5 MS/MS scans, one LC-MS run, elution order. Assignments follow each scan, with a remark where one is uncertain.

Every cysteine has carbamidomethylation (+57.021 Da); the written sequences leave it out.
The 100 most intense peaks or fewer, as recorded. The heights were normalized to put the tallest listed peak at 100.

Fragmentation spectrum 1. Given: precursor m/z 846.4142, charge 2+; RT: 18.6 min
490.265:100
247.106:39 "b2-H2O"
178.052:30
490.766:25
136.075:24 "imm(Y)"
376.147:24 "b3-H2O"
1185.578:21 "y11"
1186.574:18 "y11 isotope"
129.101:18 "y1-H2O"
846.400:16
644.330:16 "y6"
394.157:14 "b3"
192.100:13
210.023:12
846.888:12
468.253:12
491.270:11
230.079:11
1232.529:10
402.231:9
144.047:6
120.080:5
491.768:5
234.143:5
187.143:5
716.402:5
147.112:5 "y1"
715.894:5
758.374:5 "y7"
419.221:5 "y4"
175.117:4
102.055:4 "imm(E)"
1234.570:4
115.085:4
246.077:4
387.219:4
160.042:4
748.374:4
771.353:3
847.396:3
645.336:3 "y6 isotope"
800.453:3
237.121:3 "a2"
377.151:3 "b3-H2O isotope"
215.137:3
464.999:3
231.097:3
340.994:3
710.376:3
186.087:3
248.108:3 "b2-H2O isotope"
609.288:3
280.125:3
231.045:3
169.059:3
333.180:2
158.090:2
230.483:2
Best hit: YTELPTTQNPQSNAK [90%]
Theoretical neutral mass: 1690.8162 Da | Precursor mass error: -1.4 ppm | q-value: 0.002 | Order not fixed by the main ion series: Y1-E3, P5-Q8, P10-Q11, S12-A14

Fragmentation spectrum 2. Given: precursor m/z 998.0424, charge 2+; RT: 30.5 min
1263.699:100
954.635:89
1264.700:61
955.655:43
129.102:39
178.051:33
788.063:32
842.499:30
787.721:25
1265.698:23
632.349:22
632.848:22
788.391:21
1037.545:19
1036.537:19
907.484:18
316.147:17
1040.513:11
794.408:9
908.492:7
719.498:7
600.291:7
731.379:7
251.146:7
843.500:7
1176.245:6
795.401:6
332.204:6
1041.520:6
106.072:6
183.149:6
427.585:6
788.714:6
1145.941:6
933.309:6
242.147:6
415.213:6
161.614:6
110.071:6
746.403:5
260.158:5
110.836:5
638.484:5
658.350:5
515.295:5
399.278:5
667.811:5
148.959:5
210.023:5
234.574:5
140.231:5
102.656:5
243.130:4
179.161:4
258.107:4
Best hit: unknown

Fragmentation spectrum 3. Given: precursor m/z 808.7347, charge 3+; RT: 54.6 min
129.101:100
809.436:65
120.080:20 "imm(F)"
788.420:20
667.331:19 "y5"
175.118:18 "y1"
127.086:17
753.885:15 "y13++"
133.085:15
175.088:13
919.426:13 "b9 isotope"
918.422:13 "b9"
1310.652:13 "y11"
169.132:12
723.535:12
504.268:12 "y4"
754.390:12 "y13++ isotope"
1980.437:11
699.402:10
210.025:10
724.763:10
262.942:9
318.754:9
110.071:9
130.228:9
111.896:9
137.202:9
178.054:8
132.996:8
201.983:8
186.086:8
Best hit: DGLKFANGDPVTAEDVKYSIER [60%]

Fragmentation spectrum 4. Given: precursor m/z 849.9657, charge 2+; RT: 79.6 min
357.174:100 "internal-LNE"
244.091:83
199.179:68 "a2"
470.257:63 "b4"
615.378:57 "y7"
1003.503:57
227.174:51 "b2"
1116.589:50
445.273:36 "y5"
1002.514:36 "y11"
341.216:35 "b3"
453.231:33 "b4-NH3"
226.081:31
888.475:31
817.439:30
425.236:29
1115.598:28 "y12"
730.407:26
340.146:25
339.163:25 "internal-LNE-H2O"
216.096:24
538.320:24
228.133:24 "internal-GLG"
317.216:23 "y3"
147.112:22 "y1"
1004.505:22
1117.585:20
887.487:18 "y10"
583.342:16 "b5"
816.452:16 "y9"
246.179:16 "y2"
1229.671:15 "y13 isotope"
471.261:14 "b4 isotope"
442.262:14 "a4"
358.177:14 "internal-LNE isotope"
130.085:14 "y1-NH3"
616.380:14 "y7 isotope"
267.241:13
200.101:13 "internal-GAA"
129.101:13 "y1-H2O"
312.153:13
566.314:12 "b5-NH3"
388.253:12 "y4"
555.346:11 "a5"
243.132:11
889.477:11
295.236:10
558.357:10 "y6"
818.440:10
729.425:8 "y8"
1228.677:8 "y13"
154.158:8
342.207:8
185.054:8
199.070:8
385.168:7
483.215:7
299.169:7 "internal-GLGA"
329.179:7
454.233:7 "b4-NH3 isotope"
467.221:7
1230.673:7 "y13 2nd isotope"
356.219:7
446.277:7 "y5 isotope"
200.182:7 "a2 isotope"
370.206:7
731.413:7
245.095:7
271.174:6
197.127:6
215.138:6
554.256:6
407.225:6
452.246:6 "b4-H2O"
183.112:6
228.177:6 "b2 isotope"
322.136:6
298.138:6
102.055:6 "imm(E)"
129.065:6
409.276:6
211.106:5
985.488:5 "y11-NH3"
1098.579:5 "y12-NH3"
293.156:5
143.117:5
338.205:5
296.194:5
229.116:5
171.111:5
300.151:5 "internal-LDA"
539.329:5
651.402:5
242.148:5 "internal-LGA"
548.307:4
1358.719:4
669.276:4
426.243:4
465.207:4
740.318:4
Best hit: LLNELLDASNGLGAAVK at M+1 [90%]
Theoretical neutral mass: 1696.9359 Da | Order not fixed by the main ion series: none

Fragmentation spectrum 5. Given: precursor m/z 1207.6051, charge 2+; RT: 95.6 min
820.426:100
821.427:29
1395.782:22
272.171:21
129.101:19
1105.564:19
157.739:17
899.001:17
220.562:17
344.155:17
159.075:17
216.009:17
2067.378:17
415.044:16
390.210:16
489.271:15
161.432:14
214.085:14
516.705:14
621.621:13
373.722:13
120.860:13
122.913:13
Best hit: none found

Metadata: Taxon: Streptomyces coelicolor A3(2). YEME cultures treated with 0.25 µg/ml tetracycline for 2 h; 70S ribosomes purified by sucrose gradient, urea denatured, reduced, alkylated, trypsin digested, C18 cleaned; nanoLC C18 100 min gradient, Q Exactive HCD, label-free quantification in MaxQuant. Conditions of this sample: strain: A3(2); material: 70S ribosome fraction; genotype: wild type; treatment: untreated. Enzymatic digestion was performed using trypsin. Fragmentation was carried out by HCD, with Q Exactive as the instrument.